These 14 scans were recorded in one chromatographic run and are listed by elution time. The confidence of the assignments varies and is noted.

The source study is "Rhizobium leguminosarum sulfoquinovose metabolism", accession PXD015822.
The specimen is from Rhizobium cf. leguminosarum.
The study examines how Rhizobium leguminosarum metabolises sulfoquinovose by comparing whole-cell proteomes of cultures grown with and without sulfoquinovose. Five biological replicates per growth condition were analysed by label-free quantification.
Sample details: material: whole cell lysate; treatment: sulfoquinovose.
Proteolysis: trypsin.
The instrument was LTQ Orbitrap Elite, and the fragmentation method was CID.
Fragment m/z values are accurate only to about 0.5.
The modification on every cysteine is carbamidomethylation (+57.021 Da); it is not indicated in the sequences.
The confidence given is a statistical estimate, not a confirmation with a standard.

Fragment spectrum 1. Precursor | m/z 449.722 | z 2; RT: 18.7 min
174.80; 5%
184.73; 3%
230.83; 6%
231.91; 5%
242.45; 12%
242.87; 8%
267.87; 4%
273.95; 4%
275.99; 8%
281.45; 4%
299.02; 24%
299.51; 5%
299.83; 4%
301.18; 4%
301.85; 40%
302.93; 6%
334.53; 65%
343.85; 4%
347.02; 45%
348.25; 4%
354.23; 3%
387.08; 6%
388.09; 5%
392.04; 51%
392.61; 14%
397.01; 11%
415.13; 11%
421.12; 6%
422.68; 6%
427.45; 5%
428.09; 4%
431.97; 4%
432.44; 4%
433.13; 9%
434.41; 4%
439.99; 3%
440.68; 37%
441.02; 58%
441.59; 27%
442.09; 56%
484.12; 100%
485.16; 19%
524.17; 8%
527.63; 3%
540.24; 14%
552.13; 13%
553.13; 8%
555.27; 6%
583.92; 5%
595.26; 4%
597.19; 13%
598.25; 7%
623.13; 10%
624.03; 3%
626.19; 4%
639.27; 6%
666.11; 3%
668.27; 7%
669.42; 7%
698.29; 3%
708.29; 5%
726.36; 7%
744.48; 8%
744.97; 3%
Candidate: DDALHATR, 0.99
Molecular formula: C36H59N13O14; Calculated mass: 897.4304 Da; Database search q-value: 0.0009; Observed mass: 897.429 Da; Stretches of unproven order: T7-R8
Assignments: [(230.83, "b2"), (242.45, "y4(2+)"), (273.95, "a3"), (275.99, "y2"), (299.02, "y5(2+)"), (301.85, "b3"), (334.53, "y6(2+)"), (347.02, "y3"), (387.08, "a4"), (392.04, "y7(2+)"), (397.01, "b4-H2O"), (415.13, "b4"), (441.02, "prec-H2O(2+)"), (484.12, "y4"), (485.16, "y4 isotope"), (552.13, "b5"), (597.19, "y5"), (598.25, "y5 isotope"), (623.13, "b6"), (624.03, "b6 isotope"), (668.27, "y6")]

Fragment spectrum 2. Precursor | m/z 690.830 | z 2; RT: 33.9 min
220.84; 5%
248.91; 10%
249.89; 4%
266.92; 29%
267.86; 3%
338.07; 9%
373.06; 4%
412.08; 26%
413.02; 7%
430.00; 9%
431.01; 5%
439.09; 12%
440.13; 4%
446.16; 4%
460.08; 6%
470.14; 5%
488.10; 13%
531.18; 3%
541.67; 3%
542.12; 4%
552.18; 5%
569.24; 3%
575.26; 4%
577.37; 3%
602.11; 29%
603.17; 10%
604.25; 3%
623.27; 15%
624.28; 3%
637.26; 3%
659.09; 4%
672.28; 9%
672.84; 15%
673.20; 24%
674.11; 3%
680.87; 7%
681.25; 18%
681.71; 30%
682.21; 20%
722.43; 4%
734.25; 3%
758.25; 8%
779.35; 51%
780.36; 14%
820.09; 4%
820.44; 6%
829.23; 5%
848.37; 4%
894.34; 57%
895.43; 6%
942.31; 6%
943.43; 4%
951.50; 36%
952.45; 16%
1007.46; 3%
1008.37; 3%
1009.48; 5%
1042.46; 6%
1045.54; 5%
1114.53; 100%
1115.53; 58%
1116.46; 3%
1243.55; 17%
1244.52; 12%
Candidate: HEYGN[Deamidated]GVAIYTR, 0.98
Molecular formula: C61H89N17O20; Calculated mass: 1379.6470 Da; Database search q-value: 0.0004; Observed mass: 1379.645 Da; Stretches of unproven order: Y10-R12
Assignments: [(248.91, "b2-H2O"), (266.92, "b2"), (412.08, "b3-H2O"), (413.02, "b3-H2O isotope"), (430.00, "b3"), (439.09, "y3"), (440.13, "y3 isotope"), (552.18, "y4"), (602.11, "b5"), (603.17, "b5 isotope"), (623.27, "y5"), (624.28, "y5 isotope"), (659.09, "b6"), (681.71, "prec-H2O(2+)"), (722.43, "y6"), (758.25, "b7"), (779.35, "y7"), (780.36, "y7 isotope"), (829.23, "b8"), (894.34, "y8"), (895.43, "y8 isotope"), (942.31, "b9"), (943.43, "b9 isotope"), (951.50, "y9"), (952.45, "y9 isotope"), (1114.53, "y10"), (1115.53, "y10 isotope"), (1243.55, "y11"), (1244.52, "y11 isotope")]

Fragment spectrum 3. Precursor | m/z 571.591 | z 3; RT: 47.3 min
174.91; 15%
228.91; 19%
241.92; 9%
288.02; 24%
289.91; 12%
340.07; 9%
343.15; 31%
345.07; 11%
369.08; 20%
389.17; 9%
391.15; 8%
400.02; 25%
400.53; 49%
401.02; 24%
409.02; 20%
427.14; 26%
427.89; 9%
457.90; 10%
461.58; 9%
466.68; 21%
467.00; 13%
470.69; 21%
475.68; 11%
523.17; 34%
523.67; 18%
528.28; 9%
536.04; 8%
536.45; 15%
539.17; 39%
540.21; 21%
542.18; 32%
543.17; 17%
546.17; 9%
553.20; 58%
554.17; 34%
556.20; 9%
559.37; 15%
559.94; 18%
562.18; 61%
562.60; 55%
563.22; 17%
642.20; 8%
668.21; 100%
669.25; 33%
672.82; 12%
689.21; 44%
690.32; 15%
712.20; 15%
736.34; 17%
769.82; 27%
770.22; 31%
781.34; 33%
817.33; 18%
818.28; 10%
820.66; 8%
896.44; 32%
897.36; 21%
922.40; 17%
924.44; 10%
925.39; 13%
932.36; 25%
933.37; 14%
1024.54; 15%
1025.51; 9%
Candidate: RN[Ammonia-loss]DGLEIDQFDHDR, 0.70
Observed mass: 1711.751 Da
Assignments: [(345.07, "y5(2+)"), (369.08, "b3"), (391.15, "b7(2+)"), (427.14, "y3"), (466.68, "y7(2+)"), (523.17, "y8(2+)"), (539.17, "b5"), (542.18, "y4"), (668.21, "b6"), (669.25, "b6 isotope"), (672.82, "y11(2+)"), (689.21, "y5"), (690.32, "y5 isotope"), (712.20, "b12(2+)"), (769.82, "b13(2+) or y13-H2O(2+)"), (781.34, "b7"), (817.33, "y6"), (818.28, "y6 isotope"), (896.44, "b8"), (897.36, "b8 isotope"), (932.36, "y7"), (933.37, "y7 isotope"), (1024.54, "b9"), (1025.51, "b9 isotope")]

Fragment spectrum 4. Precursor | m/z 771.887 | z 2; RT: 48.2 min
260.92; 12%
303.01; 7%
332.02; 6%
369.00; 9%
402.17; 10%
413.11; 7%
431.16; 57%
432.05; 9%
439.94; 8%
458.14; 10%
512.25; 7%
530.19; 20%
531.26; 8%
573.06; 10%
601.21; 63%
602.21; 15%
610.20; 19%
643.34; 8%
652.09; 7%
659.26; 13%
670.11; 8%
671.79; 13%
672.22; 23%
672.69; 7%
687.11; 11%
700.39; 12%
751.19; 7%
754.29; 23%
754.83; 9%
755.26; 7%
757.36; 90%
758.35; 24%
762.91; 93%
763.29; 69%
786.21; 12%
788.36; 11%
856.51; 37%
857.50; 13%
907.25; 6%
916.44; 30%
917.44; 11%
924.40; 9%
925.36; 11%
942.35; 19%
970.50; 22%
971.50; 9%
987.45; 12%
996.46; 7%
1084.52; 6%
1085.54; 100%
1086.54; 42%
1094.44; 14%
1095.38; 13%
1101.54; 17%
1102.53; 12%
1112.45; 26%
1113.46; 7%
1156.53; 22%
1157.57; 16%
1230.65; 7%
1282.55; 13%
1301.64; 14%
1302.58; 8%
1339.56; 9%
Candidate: AGEEAN[Deamidated]NVGVAVGLGGK, 0.70; AGEEANN[Deamidated]VGVAVGLGGK, 0.15
Observed mass: 1541.759 Da
Assignments (best match): [(369.00, "b4-H2O"), (413.11, "y5-H2O"), (431.16, "y5"), (432.05, "y5 isotope"), (458.14, "b5"), (512.25, "y6-H2O"), (530.19, "y6"), (531.26, "y6 isotope"), (573.06, "b6"), (601.21, "y7"), (602.21, "y7 isotope"), (643.34, "y14(2+)"), (659.26, "a7"), (670.11, "b7-NH3"), (687.11, "b7"), (700.39, "y8"), (757.36, "y9"), (758.35, "y9 isotope"), (762.91, "prec-H2O(2+)"), (786.21, "b8"), (856.51, "y10"), (857.50, "y10 isotope"), (924.40, "b10-H2O"), (925.36, "b10-NH3"), (942.35, "b10"), (970.50, "y11"), (971.50, "y11 isotope"), (996.46, "b11-NH3"), (1084.52, "a12"), (1085.54, "y12"), (1086.54, "y12 isotope"), (1094.44, "b12-H2O"), (1112.45, "b12"), (1113.46, "b12 isotope"), (1156.53, "y13"), (1157.57, "y13 isotope"), (1282.55, "b14"), (1339.56, "b15")]

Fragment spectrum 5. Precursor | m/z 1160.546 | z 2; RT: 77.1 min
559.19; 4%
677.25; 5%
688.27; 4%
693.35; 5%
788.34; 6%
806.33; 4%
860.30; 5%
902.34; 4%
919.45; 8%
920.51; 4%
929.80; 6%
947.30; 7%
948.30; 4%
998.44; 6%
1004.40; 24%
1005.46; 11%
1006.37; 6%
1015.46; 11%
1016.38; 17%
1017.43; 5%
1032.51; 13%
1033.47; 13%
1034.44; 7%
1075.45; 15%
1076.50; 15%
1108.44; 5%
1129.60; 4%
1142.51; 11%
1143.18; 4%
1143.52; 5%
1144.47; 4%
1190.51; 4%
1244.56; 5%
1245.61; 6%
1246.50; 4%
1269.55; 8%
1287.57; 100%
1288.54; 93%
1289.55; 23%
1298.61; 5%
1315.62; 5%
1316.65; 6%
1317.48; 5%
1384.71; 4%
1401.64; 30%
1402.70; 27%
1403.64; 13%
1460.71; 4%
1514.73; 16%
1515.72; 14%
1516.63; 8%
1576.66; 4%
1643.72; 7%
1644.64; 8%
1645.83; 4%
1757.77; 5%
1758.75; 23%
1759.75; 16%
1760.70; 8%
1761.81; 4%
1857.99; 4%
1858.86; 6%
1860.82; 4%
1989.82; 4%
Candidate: YGLEVN[Deamidated]ELNPDAGSGDEVEAIK, 0.95
Molecular formula: C99H154N24O40; Calculated mass: 2319.0754 Da; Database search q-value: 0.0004; Observed mass: 2319.077 Da; Stretches of unproven order: Y1-E4, G15-D16, A20-K22
Assignments: [(559.19, "y5"), (677.25, "b6"), (688.27, "y6"), (788.34, "b7-H2O"), (806.33, "b7"), (860.30, "y8"), (902.34, "b8-NH3"), (919.45, "b8"), (920.51, "b8 isotope"), (947.30, "y9"), (948.30, "y9 isotope"), (1004.40, "y10"), (1015.46, "b9-H2O"), (1016.38, "b9-NH3"), (1017.43, "b9-NH3 isotope"), (1033.47, "b9"), (1034.44, "b9 isotope"), (1075.45, "y11"), (1190.51, "y12"), (1245.61, "b11"), (1246.50, "b11 isotope"), (1269.55, "y13-H2O"), (1287.57, "y13"), (1288.54, "y13 isotope"), (1298.61, "b12-H2O"), (1316.65, "b12"), (1317.48, "b12 isotope"), (1401.64, "y14"), (1402.70, "y14 isotope"), (1460.71, "b14"), (1514.73, "y15"), (1515.72, "y15 isotope"), (1643.72, "y16"), (1644.64, "y16 isotope"), (1758.75, "y17"), (1759.75, "y17 isotope"), (1857.99, "y18"), (1858.86, "y18 isotope"), (1860.82, "b18"), (1989.82, "b19")]

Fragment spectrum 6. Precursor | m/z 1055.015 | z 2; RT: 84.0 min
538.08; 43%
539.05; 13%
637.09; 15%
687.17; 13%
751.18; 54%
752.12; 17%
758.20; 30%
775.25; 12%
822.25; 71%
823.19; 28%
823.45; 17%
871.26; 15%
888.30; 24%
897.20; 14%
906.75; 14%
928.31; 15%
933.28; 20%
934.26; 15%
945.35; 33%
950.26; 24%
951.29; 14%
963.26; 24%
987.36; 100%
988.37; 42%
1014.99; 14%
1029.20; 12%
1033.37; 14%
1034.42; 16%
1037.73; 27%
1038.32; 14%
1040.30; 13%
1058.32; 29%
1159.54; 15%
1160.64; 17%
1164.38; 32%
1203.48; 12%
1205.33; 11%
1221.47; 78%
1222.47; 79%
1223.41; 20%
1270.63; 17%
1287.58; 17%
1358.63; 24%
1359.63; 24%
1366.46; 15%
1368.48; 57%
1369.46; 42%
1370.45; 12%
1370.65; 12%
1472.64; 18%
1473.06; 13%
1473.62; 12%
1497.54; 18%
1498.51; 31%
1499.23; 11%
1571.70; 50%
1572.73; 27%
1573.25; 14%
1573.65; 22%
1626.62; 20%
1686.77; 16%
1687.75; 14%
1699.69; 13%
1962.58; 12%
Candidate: ALINAEEFGITQANVDEM[Oxidation]K, 0.99
Molecular formula: C90H145N23O33S; Calculated mass: 2108.0096 Da; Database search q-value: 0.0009; Observed mass: 2108.015 Da; Stretches of unproven order: A1-I3, N4-A5, E17-K19
Assignments: [(538.08, "y4"), (539.05, "y4 isotope"), (637.09, "y5"), (751.18, "y6"), (752.12, "y6 isotope"), (822.25, "y7"), (823.19, "y7 isotope"), (871.26, "b8-NH3"), (888.30, "b8"), (906.75, "y16(2+)"), (928.31, "b9-NH3"), (933.28, "y8-NH3"), (934.26, "y8-NH3 isotope"), (945.35, "b9"), (950.26, "y8"), (951.29, "y8 isotope"), (1033.37, "y9-H2O"), (1058.32, "b10"), (1159.54, "b11"), (1164.38, "y10"), (1203.48, "y11-H2O"), (1221.47, "y11"), (1287.58, "b12"), (1358.63, "b13"), (1359.63, "b13 isotope"), (1368.48, "y12"), (1369.46, "y12 isotope"), (1472.64, "b14"), (1497.54, "y13"), (1571.70, "b15"), (1572.73, "b15 isotope"), (1626.62, "y14"), (1686.77, "b16"), (1687.75, "b16 isotope")]

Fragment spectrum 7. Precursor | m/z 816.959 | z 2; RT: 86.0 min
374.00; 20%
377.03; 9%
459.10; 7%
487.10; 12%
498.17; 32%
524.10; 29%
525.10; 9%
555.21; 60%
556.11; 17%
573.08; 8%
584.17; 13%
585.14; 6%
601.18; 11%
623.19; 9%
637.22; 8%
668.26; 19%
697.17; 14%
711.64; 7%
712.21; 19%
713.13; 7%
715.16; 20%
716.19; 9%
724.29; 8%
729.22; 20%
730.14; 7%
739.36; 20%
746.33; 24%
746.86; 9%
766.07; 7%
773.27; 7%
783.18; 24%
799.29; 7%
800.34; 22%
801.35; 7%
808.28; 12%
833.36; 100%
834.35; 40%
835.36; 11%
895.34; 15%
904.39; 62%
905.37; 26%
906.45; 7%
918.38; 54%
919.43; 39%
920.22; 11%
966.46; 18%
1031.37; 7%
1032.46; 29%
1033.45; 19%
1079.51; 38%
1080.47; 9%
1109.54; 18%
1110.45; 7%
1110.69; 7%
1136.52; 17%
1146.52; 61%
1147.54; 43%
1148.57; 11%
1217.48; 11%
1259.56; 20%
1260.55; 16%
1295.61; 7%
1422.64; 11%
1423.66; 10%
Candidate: PLYLNQAPLVFTTR, 0.99
Molecular formula: C77H121N19O20; Calculated mass: 1631.9035 Da; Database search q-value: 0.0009; Observed mass: 1631.903 Da; Stretches of unproven order: P1-L2, P8-L9, T12-R14
Assignments: [(374.00, "b3"), (377.03, "y3"), (459.10, "a4"), (487.10, "b4"), (524.10, "y4"), (525.10, "y4 isotope"), (573.08, "a5"), (584.17, "b5-NH3"), (585.14, "b5-NH3 isotope"), (601.18, "b5"), (623.19, "y5"), (711.64, "y12(2+)"), (712.21, "b6-NH3"), (713.13, "b6-NH3 isotope"), (729.22, "b6"), (730.14, "b6 isotope"), (800.34, "b7"), (801.35, "b7 isotope"), (833.36, "y7"), (834.35, "y7 isotope"), (904.39, "y8"), (905.37, "y8 isotope"), (1032.46, "y9"), (1033.45, "y9 isotope"), (1109.54, "b10"), (1110.45, "b10 isotope"), (1146.52, "y10"), (1147.54, "y10 isotope"), (1259.56, "y11"), (1260.55, "y11 isotope"), (1422.64, "y12"), (1423.66, "y12 isotope")]

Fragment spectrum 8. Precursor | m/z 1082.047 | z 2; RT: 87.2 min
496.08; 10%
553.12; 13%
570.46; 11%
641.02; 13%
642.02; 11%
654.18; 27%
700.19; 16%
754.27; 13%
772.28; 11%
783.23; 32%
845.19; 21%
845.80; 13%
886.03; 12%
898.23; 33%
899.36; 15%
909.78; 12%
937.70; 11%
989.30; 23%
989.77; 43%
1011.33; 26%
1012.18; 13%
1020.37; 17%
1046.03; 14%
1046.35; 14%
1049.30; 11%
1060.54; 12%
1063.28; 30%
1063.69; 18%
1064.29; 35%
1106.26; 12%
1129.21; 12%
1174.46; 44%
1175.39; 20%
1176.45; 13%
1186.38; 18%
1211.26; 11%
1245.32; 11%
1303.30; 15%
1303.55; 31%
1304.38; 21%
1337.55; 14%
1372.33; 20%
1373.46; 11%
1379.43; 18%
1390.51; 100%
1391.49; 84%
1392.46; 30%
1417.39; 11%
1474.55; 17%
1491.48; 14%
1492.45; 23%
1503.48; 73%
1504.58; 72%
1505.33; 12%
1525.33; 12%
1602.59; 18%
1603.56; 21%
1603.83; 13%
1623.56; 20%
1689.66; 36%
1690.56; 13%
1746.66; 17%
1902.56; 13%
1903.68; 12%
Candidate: ALCGASVISEYLDETHGVLK via the M+1 peak, 0.99
Molecular formula: C94H152N24O32S; Calculated mass: 2161.0725 Da; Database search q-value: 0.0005; Observed mass: 2162.079 Da (M+1 peak); Stretches of unproven order: G4-A5, G17-V18, L19-K20
Assignments: [(553.12, "y5"), (654.18, "y6"), (754.27, "b8-H2O"), (772.28, "b8"), (783.23, "y7"), (845.19, "y15(2+)"), (898.23, "y8"), (899.36, "y8 isotope"), (909.78, "y17(2+)"), (989.77, "y18(2+)"), (1011.33, "y9"), (1012.18, "y9 isotope"), (1046.35, "y19(2+)"), (1174.46, "y10"), (1175.39, "y10 isotope"), (1303.55, "y11"), (1304.38, "y11 isotope"), (1379.43, "b13"), (1390.51, "y12"), (1391.49, "y12 isotope"), (1503.48, "y13"), (1504.58, "y13 isotope"), (1602.59, "y14"), (1603.56, "y14 isotope"), (1689.66, "y15"), (1690.56, "y15 isotope"), (1746.66, "b16"), (1902.56, "b18"), (1903.68, "b18 isotope")]

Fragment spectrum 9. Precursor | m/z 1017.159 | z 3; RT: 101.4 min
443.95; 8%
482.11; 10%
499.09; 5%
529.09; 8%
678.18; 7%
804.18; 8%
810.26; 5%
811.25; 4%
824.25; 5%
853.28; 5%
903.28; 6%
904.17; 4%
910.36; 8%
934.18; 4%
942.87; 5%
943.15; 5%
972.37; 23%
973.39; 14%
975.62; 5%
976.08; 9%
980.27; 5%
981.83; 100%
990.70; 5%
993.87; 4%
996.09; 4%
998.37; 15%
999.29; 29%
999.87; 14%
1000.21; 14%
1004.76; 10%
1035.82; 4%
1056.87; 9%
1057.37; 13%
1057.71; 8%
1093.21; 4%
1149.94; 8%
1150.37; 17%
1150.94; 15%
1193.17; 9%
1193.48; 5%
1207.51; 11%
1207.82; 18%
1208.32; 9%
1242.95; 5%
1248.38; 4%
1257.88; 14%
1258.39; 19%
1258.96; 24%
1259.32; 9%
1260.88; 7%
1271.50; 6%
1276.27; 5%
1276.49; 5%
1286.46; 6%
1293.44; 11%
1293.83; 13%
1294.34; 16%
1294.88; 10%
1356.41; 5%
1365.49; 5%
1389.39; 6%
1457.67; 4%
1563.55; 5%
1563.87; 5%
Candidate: CGSAMEIHIGGYKRVCTACEHVIFPR via the M+1 peak, 0.65
Observed mass: 3048.455 Da (M+1 peak)
Assignments: [(529.09, "y8(2+) or b10(2+)"), (910.36, "b16(2+)"), (999.29, "b9"), (1057.37, "y8"), (1150.37, "y19(2+)"), (1207.51, "y20(2+)"), (1258.39, "b12-H2O"), (1258.96, "b22(2+)"), (1271.50, "y21(2+)"), (1276.27, "b12")]

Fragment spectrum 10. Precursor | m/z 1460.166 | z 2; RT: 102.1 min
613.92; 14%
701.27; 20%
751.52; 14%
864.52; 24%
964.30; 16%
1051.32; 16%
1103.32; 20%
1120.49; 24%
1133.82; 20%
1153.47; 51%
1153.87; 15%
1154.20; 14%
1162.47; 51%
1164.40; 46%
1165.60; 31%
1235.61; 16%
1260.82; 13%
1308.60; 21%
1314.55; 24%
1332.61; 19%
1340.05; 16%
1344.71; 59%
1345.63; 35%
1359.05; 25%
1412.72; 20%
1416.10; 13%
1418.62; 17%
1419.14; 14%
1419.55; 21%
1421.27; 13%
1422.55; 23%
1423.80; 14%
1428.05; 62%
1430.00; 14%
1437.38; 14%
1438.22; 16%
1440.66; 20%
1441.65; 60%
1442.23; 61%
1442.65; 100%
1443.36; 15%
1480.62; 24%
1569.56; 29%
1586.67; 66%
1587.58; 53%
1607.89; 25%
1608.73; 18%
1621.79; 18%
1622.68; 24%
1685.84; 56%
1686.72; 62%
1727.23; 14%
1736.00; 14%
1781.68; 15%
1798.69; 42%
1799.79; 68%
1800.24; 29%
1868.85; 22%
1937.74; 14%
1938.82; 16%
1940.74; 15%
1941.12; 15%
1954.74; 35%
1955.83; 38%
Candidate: SDTEYGPLTGVIVM[Oxidation]QFNADN[Deamidated]ATDQTSK, 0.30; SDTEYGPLTGVIVM[Oxidation]Q[Deamidated]FNADNATDQTSK, 0.25; SDTEYGPLTGVIVM[Oxidation]QFN[Deamidated]ADNATDQTSK, 0.20; SDTEYGPLTGVIVM[Oxidation]QFNADNATDQ[Deamidated]TSK, 0.10
Observed mass: 2918.317 Da
Assignments (best match): [(964.30, "b9"), (1051.32, "y10"), (1120.49, "b11"), (1162.47, "y22(2+)"), (1308.60, "y24(2+)"), (1314.55, "b13-H2O"), (1332.61, "b13"), (1359.05, "y25(2+)"), (1422.55, "y13-H2O"), (1440.66, "y13"), (1569.56, "y14-H2O"), (1607.89, "b15"), (1608.73, "b15 isotope"), (1686.72, "y15"), (1799.79, "y16"), (1868.85, "b17")]

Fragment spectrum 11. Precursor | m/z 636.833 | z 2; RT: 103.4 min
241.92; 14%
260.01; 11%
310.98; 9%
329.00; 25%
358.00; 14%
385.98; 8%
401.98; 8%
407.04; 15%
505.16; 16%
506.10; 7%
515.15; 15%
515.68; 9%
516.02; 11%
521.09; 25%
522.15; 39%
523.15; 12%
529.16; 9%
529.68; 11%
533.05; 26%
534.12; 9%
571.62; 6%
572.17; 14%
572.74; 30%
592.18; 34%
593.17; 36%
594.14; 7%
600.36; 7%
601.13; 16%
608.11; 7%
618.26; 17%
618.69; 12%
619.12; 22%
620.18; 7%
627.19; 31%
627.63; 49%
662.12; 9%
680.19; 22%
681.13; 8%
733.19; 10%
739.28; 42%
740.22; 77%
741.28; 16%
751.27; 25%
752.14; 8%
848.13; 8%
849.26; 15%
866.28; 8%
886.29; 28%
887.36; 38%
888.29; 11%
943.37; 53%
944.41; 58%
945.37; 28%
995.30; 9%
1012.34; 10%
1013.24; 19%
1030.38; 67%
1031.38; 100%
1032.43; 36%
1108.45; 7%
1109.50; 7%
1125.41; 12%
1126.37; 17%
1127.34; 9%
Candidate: AGISGFFAN[Deamidated]FLK, 0.99
Molecular formula: C62H89N13O16; Calculated mass: 1271.6550 Da; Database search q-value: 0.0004; Observed mass: 1271.651 Da; Stretches of unproven order: none
Assignments: [(241.92, "b3"), (260.01, "y2"), (310.98, "b4-H2O"), (329.00, "b4"), (358.00, "a5"), (385.98, "b5"), (407.04, "y3"), (505.16, "y4-NH3 or a6"), (515.15, "b6-H2O"), (522.15, "y4"), (523.15, "y4 isotope"), (533.05, "b6"), (534.12, "b6 isotope"), (572.74, "y10(2+)"), (593.17, "y5"), (594.14, "y5 isotope"), (601.13, "y11(2+)"), (627.63, "prec-H2O(2+)"), (662.12, "b7-H2O"), (680.19, "b7"), (681.13, "b7 isotope"), (733.19, "b8-H2O"), (740.22, "y6"), (741.28, "y6 isotope"), (751.27, "b8"), (752.14, "b8 isotope"), (848.13, "b9-H2O"), (849.26, "b9-NH3"), (866.28, "b9"), (887.36, "y7"), (888.29, "y7 isotope"), (944.41, "y8"), (945.37, "y8 isotope"), (995.30, "b10-H2O"), (1013.24, "b10"), (1031.38, "y9"), (1032.43, "y9 isotope"), (1108.45, "b11-H2O"), (1109.50, "b11-NH3"), (1126.37, "b11"), (1127.34, "b11 isotope")]

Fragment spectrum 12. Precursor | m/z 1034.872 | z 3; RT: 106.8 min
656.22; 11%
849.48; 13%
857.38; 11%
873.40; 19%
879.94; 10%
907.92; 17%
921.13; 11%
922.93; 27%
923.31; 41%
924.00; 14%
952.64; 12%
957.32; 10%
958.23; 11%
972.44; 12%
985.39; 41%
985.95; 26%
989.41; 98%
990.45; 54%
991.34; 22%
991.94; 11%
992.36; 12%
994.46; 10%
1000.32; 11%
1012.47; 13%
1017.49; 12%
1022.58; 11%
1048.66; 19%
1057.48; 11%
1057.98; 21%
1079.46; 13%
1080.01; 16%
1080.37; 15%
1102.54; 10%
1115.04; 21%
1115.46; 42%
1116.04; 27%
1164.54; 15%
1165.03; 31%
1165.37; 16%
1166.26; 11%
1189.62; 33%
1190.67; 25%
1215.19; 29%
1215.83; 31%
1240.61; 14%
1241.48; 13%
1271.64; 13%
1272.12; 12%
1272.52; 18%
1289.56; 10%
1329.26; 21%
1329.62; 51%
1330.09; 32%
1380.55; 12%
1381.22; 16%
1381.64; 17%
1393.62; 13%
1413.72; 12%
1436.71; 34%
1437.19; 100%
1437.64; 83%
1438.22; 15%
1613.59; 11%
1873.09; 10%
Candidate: MVSQDLTVADVVSPDKEVSLPESVVSMLK, 0.99
Molecular formula: C134H228N32O47S2; Calculated mass: 3101.5876 Da; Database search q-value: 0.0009; Observed mass: 3101.594 Da; Stretches of unproven order: M1-V2, D10-V12, P14-E17, P21-K29
Assignments: [(656.22, "b6-H2O"), (857.38, "b8-NH3"), (879.94, "y16(2+)"), (907.92, "b17(2+)"), (923.31, "y17(2+)"), (972.44, "y18(2+) or y9-NH3"), (989.41, "y9"), (990.45, "y9 isotope"), (1048.66, "b20-H2O(2+)"), (1057.98, "b20(2+)"), (1080.01, "y20(2+)"), (1102.54, "y10"), (1115.46, "y21(2+)"), (1165.03, "y22(2+)"), (1189.62, "y11"), (1190.67, "y11 isotope"), (1215.19, "y23(2+)"), (1240.61, "b12-H2O"), (1241.48, "b12-H2O isotope"), (1272.12, "y24(2+)"), (1329.62, "y25(2+)"), (1393.62, "y26(2+)"), (1437.19, "y27(2+)")]

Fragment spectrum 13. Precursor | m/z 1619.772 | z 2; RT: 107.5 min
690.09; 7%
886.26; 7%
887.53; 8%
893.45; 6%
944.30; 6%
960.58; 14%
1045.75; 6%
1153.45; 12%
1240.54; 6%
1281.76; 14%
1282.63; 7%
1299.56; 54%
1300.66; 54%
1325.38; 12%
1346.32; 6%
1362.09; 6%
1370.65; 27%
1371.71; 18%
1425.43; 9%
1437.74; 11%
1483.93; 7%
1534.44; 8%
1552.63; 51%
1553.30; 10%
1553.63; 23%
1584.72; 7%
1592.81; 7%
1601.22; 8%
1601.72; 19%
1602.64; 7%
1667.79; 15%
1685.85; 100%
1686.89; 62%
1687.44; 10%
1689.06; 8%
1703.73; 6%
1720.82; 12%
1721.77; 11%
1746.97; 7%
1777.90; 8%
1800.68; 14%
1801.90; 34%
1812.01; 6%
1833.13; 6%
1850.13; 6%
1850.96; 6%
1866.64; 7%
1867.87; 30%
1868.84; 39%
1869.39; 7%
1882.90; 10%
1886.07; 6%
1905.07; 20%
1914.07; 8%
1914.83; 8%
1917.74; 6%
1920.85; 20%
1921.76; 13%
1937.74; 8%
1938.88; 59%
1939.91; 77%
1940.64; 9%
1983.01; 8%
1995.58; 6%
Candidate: GAPAYLTFDIDCLDPAFAPGTGTPVSGGPSSAK via the M+1 peak, 0.90
Molecular formula: C144H217N35O48S; Calculated mass: 3236.5336 Da; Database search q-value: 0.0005; Observed mass: 3237.529 Da (M+1 peak); Stretches of unproven order: G1-C12, P15-A16, P19-K33
Assignments: [(1299.56, "y15"), (1300.66, "y15 isotope"), (1370.65, "y16"), (1371.71, "y16 isotope"), (1437.74, "b13"), (1552.63, "b14"), (1667.79, "y19-H2O"), (1685.85, "y19"), (1686.89, "y19 isotope"), (1703.73, "b16-NH3"), (1720.82, "b16"), (1721.77, "b16 isotope"), (1867.87, "b17"), (1868.84, "b17 isotope"), (1914.07, "y21"), (1920.85, "b18-H2O"), (1921.76, "b18-H2O isotope"), (1938.88, "b18"), (1939.91, "b18 isotope")]

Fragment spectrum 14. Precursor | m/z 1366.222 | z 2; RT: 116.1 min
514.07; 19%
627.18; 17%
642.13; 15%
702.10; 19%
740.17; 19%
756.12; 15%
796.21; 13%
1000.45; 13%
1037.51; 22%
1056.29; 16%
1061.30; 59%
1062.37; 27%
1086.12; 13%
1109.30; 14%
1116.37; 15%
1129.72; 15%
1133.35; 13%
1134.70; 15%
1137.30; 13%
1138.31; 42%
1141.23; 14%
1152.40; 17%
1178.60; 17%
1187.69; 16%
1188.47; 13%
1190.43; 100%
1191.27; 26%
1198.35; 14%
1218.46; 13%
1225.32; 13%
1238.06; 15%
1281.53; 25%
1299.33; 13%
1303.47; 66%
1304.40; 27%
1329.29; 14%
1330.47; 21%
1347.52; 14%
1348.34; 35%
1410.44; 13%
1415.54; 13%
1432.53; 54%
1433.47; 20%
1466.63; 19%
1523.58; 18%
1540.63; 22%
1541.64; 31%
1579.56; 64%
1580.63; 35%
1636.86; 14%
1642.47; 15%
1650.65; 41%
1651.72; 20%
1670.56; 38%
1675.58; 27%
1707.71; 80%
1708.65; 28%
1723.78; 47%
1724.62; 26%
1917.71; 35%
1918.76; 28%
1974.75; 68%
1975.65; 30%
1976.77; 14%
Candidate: ASYLFNPTISGIDQADALLIIGANPR via the M+1 peak, 0.35; ASYLFN[Deamidated]PTISGIDQADALLIIGANPR, 0.05
Observed mass: 2730.429 Da (M+1 peak)
Assignments (best match): [(514.07, "y5"), (627.18, "y6"), (1037.51, "y10"), (1134.70, "y11-H2O or b11-NH3"), (1330.47, "y25(2+)"), (1466.63, "y14"), (1579.56, "y15"), (1580.63, "y15 isotope"), (1636.86, "y16"), (1723.78, "y17"), (1724.62, "y17 isotope")]